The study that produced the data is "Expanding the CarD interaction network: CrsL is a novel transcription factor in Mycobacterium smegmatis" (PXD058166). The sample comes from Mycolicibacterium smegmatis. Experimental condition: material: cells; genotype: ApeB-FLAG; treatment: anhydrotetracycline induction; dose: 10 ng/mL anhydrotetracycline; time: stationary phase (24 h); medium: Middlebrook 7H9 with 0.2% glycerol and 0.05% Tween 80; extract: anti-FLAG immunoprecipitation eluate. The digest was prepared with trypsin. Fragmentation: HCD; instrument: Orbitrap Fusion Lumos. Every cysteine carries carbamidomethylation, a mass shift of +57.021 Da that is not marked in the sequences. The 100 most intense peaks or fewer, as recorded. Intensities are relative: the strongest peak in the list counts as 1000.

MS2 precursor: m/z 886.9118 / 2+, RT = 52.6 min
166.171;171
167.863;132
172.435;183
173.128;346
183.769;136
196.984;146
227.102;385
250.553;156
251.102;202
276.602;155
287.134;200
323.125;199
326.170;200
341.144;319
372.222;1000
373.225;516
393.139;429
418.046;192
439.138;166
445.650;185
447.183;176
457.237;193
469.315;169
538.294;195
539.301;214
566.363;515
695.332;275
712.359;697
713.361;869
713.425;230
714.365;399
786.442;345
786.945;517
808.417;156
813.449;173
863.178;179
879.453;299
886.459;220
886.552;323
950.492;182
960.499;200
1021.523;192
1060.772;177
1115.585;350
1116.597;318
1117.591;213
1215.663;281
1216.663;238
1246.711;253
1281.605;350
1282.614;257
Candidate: DYNVMEAAALYQQEK
Probability correct: 99%
Chemical formula: C77H117N19O27S; Theoretical neutral mass: 1771.8087 Da; Matched intensity: 16%; Bonds covered: 7 of 14; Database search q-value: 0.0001; Organism: Mycolicibacterium smegmatis; Residues the ladder does not order: D1-N3, M5-E6, Y11-K15
Peak annotations:
251.102 → a_2
393.139 → b_3
695.332 → y_5
808.417 → y_6
879.453 → y_7
950.492 → y_8
1021.523 → y_9
1281.605 → y_11
1282.614 → y_11 isotope